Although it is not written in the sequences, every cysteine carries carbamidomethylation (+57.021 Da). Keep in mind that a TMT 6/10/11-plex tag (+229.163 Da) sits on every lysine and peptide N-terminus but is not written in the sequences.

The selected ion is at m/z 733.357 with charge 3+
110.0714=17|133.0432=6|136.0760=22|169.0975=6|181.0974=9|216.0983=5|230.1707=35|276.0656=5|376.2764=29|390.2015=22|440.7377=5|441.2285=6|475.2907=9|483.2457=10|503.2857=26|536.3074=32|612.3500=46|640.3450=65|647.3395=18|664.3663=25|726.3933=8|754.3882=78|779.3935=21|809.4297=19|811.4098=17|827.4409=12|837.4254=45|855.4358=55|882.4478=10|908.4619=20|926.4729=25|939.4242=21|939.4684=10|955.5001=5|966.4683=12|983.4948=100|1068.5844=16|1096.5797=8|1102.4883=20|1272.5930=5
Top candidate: CIHNTAGIYCDQCK, probability 99%
Monoisotopic mass: 2197.0484 Da
Bond coverage: 13 of 13
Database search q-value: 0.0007
Order not fixed by the main ion series: none
Assigned peaks:
110.0714=17 <imm. H>|133.0432=6 <imm. C(cam)>|136.0760=22 <imm. Y>|169.0975=6 <n/a>|181.0974=9 <n/a>|216.0983=5 <internal NT>|230.1707=35 <tag ion>|276.0656=5 <internal CD>|376.2764=29 <y1>|390.2015=22 <b1>|440.7377=5 <n/a>|441.2285=6 <n/a>|475.2907=9 <a2>|483.2457=10 <b7-H2O++>|503.2857=26 <b2>|536.3074=32 <y2>|612.3500=46 <a3>|640.3450=65 <b3>|647.3395=18 <y3-NH3>|664.3663=25 <y3>|726.3933=8 <a4>|754.3882=78 <b4>|779.3935=21 <y4>|809.4297=19 <n/a>|811.4098=17 <n/a>|827.4409=12 <a5>|837.4254=45 <b5-H2O>|855.4358=55 <b5>|882.4478=10 <n/a>|908.4619=20 <b6-H2O>|926.4729=25 <b6>|939.4242=21 <y5>|939.4684=10 <n/a>|955.5001=5 <a7>|966.4683=12 <b7-NH3>|983.4948=100 <b7>|1068.5844=16 <a8>|1096.5797=8 <b8>|1102.4883=20 <y6>|1272.5930=5 <y8>

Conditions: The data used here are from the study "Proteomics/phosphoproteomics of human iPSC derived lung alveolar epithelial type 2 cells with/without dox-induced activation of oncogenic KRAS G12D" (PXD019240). Sample organism: Homo sapiens. Sample conditions: strain: iPSC line with NKX2-1 GFP and SFTPC tdTomato reporters; material: iPSC-derived alveolar epithelial type 2 cells; genotype: doxycycline-inducible KRAS G12D in AAVS1; extract: whole proteome; tmt mix: doxycycline vs vehicle. Digest: trypsin. Instrument = Q Exactive HF-X. These are deconvoluted peaks, so an ion of higher charge, the precursor included, can appear at its 1+ m/z.